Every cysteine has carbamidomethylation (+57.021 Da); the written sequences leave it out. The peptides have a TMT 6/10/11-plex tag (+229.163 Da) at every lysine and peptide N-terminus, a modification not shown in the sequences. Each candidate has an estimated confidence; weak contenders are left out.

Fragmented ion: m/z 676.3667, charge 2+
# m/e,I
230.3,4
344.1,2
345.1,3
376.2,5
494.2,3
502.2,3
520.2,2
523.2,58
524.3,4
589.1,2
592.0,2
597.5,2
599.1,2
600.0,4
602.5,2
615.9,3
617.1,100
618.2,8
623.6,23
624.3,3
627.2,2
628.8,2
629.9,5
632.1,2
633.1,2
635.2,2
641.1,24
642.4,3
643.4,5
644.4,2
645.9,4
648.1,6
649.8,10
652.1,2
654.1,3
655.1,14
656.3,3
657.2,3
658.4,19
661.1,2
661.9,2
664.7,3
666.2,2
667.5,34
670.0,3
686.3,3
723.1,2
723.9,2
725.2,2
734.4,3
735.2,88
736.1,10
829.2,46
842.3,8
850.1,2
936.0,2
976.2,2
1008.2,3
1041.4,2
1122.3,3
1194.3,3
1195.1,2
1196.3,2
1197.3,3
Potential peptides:
* NGTDPDFK (95%)
Molecular formula: C54[13C]8H96N12[15N]2O19
Theoretical neutral mass: 1350.7185 Da
Precursor error: +0.2 ppm
Share of listed intensity explained: 63%
Bonds covered: 5 of 7
From protein: Protein diaphanous homolog 1 (Diaph1, O08808)
Position in protein: 437-444
Protein's organism: Mus musculus
Precursor neutral mass: 1350.719 Da
Order not shown by the fragments: G2-T3, P5-D6
Annotation: 617.1 b_4; 735.2 y_4; 523.2 y_2; 829.2 b_6; 667.5 p-H2O²⁺; 736.1 y_4+i; 618.2 b_4+i; 376.2 y_1; 524.3 y_2+i; 600.0 b_4-NH3; 686.3 a_5; 502.2 b_3; 976.2 b_7; 344.1 b_1; 599.1 b_4-H2O

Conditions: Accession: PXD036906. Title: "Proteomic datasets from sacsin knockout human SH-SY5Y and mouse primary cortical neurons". The specimen is from Mus musculus. Cleaved with trypsin. Fragmentation by CID. Fragment m/z values are accurate only to about 0.5.